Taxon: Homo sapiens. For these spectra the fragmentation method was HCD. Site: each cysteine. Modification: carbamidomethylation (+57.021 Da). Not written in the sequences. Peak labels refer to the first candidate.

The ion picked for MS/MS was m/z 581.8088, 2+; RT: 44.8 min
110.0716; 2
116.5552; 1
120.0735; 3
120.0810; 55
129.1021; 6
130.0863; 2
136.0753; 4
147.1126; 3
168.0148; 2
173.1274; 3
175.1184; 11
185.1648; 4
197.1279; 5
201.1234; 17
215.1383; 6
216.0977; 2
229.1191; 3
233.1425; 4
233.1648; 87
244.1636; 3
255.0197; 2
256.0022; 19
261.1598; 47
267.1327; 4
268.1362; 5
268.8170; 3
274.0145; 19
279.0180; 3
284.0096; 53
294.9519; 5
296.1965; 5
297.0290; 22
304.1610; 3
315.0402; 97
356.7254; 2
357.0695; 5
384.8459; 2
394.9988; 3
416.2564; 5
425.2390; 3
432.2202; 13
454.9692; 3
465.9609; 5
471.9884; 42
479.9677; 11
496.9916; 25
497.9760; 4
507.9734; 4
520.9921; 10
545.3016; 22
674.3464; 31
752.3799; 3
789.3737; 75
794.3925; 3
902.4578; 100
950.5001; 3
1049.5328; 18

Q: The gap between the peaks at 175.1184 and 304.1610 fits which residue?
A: They sit 129.0426 apart, and that matches glutamate (E) (residue mass 129.0426).

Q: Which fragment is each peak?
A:
mz,ion
902.4578,y7
233.1648,a2
789.3737,y6
120.0810,imm(F)
261.1598,b2
674.3464,y5
545.3016,y4
1049.5328,y8
201.1234,internal LD-CO
432.2202,y3
175.1184,y1
229.1191,internal LD
304.1610,y2

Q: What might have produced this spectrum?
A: LFLDEIQER 99%